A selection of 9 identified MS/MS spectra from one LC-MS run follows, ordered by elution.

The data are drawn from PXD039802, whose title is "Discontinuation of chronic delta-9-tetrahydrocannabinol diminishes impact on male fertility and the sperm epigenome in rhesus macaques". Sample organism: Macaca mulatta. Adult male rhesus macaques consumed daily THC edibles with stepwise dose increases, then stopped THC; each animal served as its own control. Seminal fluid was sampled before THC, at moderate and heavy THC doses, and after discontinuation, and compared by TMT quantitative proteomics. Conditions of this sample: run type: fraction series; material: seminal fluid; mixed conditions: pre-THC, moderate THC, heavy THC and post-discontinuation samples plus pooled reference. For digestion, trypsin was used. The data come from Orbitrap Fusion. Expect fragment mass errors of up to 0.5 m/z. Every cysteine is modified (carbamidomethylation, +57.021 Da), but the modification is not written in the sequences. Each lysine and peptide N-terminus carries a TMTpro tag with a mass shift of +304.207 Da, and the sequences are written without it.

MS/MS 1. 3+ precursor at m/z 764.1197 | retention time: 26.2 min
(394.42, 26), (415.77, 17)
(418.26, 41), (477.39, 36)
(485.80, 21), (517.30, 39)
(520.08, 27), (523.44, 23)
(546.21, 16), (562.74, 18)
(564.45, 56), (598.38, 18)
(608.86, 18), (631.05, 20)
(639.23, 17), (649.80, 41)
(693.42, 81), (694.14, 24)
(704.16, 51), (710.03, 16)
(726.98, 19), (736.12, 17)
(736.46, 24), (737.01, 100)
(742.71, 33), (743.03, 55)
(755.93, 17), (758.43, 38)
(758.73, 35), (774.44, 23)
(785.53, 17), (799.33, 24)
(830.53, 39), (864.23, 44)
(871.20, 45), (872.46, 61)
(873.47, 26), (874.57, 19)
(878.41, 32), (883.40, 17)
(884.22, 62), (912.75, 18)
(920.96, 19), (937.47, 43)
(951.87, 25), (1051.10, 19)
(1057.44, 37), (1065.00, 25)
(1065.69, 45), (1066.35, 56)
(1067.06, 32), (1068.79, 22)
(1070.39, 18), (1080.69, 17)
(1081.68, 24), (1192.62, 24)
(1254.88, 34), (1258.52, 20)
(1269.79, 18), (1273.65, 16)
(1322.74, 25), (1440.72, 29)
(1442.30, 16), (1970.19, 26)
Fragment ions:
564.45 y2
693.42 y3
830.53 y4
415.77 y4^2+
1080.69 y6
710.03 y9^2+
937.47 y13^2+
418.26 b1
517.30 b2
872.46 b5
649.80 b9^2+
799.33 b11^2+
864.23 b12^2+
920.96 b13^2+
1192.62 b8-H2O
758.43 precursor-H2O^3+
873.47 b5 isotope
Top candidate: LVLNQPLQSYHELK
ID confidence: high
Lower-ranked matches: none close

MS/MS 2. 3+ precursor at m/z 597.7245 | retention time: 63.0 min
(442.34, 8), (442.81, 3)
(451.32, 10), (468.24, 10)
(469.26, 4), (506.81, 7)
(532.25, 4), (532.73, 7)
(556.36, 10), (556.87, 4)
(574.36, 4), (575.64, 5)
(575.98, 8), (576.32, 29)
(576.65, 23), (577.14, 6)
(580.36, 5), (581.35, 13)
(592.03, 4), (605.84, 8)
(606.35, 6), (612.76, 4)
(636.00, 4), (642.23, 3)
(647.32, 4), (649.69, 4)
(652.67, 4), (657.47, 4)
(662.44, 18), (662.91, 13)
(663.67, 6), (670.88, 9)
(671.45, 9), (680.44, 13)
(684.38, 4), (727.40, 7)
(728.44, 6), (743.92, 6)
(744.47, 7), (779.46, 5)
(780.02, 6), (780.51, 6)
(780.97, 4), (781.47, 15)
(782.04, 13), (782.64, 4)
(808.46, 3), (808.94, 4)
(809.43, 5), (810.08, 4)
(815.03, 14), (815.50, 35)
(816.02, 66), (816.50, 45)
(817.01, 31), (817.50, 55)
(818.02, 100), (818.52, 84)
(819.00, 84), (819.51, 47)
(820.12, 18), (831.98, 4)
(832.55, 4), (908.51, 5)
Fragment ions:
451.32 y1
556.36 y4^2+
605.84 y5^2+
468.24 b1
581.35 b2
680.44 b3
779.46 b4
908.51 b5
670.88 b6^2+
442.34 y2^2+ or y6^3+
469.26 b1 isotope
Top candidate: YIVVEKK
ID confidence: fairly high
Lower-ranked matches: none close

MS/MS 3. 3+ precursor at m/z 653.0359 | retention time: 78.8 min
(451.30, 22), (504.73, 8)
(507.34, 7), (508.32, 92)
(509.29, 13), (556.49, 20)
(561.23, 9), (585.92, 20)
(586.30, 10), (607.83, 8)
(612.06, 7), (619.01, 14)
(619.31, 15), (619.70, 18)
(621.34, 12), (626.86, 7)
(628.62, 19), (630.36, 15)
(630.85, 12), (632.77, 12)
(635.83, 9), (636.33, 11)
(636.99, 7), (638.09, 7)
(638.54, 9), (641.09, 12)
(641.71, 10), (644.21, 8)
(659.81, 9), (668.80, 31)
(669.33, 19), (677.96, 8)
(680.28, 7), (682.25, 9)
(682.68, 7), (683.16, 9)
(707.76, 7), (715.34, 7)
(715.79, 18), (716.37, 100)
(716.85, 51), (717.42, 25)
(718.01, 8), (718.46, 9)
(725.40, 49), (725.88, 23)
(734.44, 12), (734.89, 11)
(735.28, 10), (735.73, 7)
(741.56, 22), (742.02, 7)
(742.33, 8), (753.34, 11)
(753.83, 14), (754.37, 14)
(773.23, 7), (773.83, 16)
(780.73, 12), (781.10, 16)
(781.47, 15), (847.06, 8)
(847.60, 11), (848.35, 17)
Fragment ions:
451.30 y1
508.32 y2
621.34 y3
504.73 b6^2+
668.80 b9^2+
725.40 b10^2+
716.37 b10-H2O^2+
507.34 a2
509.29 y2 isotope
Top candidate: ETCDVVINTLGK
ID confidence: fairly high
Lower-ranked matches: none close

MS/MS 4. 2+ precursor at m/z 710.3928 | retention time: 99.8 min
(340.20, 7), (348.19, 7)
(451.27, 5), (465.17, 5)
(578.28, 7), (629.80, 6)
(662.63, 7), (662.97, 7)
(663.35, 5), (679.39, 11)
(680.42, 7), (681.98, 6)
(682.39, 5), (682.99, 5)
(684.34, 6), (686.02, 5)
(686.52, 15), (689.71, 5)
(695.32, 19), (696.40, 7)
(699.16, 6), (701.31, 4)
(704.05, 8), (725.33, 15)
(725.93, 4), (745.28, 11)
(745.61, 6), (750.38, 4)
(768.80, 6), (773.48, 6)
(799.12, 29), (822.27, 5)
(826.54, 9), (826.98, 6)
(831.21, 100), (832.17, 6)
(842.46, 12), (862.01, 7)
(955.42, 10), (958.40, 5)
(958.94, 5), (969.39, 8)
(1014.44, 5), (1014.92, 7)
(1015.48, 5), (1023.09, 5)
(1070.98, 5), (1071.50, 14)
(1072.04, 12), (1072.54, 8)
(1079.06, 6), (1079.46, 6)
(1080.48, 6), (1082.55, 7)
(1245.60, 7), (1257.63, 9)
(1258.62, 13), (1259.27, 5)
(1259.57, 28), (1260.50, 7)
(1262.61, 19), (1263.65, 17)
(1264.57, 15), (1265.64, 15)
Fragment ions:
451.27 y3
695.32 y5
348.19 y5^2+
842.46 y6
955.42 y7
465.17 b1
578.28 b2
725.33 b3
822.27 b4
969.39 b5
1082.55 b6
1245.60 b7
701.31 precursor-H2O^2+
696.40 y5 isotope
Top candidate: CIFPFIYR
ID confidence: fairly high
Lower-ranked matches: none close

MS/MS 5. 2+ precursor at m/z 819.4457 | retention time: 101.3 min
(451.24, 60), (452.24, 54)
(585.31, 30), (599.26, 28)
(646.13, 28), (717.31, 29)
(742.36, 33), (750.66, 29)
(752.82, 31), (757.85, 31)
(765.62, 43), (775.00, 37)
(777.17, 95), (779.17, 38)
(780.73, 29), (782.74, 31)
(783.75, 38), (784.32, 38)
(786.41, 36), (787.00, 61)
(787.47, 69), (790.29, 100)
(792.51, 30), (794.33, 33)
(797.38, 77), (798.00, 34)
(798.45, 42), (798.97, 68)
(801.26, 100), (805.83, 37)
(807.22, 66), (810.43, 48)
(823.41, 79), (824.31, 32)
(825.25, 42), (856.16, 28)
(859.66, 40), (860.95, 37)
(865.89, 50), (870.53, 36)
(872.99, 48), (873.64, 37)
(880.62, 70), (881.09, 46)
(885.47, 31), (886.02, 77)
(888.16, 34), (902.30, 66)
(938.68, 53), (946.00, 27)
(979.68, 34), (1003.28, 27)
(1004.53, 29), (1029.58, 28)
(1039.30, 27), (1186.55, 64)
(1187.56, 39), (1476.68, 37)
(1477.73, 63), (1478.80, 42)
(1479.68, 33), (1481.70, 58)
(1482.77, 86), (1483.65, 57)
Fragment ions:
451.24 y3
823.41 y7
1186.55 y10
599.26 b2
1029.58 b6
797.38 b4-H2O
810.43 precursor-H2O^2+
824.31 y7 isotope
Top candidate: FFTDLTTGIYR
ID confidence: high
Lower-ranked matches: none close

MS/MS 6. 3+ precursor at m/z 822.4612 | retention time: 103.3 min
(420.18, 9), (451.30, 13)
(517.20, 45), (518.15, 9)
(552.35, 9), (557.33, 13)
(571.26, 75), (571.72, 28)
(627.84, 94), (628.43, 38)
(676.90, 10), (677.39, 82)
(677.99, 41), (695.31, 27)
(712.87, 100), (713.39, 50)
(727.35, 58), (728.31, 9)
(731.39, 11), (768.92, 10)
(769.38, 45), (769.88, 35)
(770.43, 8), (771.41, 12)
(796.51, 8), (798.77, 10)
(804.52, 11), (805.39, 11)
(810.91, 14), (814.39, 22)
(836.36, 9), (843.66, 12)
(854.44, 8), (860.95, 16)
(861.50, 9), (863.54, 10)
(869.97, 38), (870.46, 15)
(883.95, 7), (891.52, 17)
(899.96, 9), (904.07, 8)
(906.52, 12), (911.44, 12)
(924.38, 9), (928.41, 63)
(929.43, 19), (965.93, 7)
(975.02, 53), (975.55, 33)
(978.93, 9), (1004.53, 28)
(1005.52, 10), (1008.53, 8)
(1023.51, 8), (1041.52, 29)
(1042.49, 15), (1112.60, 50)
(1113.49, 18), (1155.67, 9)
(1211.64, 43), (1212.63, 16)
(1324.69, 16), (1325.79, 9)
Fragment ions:
517.20 y5
727.35 y7
814.39 y8
928.41 y9
1041.52 y10
1112.60 y11
1211.64 y12
1324.69 y13
731.39 y14^2+
695.31 b3
891.52 b5
1004.53 b6
571.26 b7^2+
627.84 b8^2+
712.87 b10^2+
769.38 b11^2+
869.97 b13^2+
975.02 b15^2+
911.44 y9-NH3
860.95 b13-H2O^2+
965.93 b15-H2O^2+
420.18 y4 or b1
677.39 b9^2+ or b3-H2O
518.15 y5 isotope
728.31 y7 isotope
929.43 y9 isotope
1005.52 b6 isotope
1042.49 y10 isotope
1113.49 y11 isotope
1212.63 y12 isotope
Top candidate: DFQPVLHLVALNSPLPGGMR
ID confidence: high
Lower-ranked matches: none close

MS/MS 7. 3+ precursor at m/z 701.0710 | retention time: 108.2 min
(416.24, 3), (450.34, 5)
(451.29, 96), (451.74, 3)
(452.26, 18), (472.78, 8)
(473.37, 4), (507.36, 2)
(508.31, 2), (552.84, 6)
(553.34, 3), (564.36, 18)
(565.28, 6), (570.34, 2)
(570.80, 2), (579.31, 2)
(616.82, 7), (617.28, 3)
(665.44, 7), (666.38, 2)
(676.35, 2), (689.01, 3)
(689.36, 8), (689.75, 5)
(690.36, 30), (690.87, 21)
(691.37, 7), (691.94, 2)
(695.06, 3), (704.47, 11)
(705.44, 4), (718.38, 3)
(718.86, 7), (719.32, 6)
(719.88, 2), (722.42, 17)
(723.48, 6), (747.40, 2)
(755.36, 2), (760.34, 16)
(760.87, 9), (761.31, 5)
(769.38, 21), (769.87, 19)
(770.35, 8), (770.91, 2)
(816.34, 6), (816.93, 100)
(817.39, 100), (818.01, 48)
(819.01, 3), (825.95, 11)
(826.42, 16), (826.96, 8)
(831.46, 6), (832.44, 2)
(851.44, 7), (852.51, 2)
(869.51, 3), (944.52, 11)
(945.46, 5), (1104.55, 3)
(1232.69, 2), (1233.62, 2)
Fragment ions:
451.29 y1
564.36 y2
665.44 y3
722.42 y4
869.51 y5
579.31 y7^2+
718.38 b4
831.46 b5
944.52 b6
472.78 b6^2+
1104.55 b7
552.84 b7^2+
1232.69 b8
616.82 b8^2+
690.36 b9^2+
718.86 b10^2+
769.38 b11^2+
826.42 b12^2+
704.47 y4-H2O
851.44 y5-H2O
760.34 b11-H2O^2+
816.93 b12-H2O^2+
565.28 y2 isotope
666.38 y3 isotope
723.48 y4 isotope
832.44 b5 isotope
945.46 b6 isotope
1233.62 b8 isotope
Top candidate: GVQELLCQFGTLK
ID confidence: high
Lower-ranked matches: none close

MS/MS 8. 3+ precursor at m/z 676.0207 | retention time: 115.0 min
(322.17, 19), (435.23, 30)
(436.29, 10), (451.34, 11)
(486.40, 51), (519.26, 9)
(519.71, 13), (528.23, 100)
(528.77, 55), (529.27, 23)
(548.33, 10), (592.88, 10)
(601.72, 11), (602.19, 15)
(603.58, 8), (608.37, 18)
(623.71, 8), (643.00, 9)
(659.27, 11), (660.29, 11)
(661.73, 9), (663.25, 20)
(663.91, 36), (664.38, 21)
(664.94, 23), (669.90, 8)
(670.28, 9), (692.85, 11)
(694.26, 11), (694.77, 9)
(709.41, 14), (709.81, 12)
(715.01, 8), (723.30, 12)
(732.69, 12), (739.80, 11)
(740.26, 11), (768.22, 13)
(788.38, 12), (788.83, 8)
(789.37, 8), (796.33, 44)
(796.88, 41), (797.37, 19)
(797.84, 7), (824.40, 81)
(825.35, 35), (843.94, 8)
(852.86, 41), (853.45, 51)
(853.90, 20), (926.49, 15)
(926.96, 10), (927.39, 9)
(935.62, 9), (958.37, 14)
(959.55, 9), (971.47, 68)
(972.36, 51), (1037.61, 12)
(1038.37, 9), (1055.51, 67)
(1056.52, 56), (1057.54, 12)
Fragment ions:
322.17 y2
435.23 y3
548.33 y4
958.37 y7
1055.51 y8
528.23 y8^2+
601.72 y9^2+
659.27 y10^2+
709.81 y11^2+
608.37 b3
709.41 b4
824.40 b5
971.47 b6
486.40 b6^2+
739.80 b10^2+
796.33 b11^2+
852.86 b12^2+
926.49 b13^2+
843.94 b12-H2O^2+
670.28 precursor-H2O^3+
436.29 y3 isotope
825.35 b5 isotope
959.55 y7 isotope
972.36 b6 isotope
1056.52 y8 isotope
Top candidate: FGVTDFPSCYLLFR
ID confidence: high
Lower-ranked matches: none close

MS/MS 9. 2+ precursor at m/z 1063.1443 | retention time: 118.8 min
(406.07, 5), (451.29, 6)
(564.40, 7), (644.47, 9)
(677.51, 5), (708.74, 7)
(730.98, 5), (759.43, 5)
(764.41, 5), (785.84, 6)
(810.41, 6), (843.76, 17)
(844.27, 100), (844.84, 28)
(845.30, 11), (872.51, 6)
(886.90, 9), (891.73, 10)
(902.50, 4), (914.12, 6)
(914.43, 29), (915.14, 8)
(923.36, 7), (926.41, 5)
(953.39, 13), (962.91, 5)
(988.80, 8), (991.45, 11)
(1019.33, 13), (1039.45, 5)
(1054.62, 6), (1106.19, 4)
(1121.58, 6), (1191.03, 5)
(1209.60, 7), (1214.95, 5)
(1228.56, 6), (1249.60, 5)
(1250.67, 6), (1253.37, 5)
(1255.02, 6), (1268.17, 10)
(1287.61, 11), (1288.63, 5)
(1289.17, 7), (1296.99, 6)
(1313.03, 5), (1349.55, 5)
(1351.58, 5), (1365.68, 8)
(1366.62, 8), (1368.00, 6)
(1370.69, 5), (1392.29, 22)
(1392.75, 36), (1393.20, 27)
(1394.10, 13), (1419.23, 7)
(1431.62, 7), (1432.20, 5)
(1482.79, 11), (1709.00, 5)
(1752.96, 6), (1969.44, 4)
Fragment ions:
451.29 y1
564.40 y2
677.51 y3
764.41 y4
1366.62 y9
644.47 b3
759.43 b4
872.51 b5
988.80 y6-H2O
Top candidate: LLLDLSCEISLLK
ID confidence: fairly high
Lower-ranked matches: none close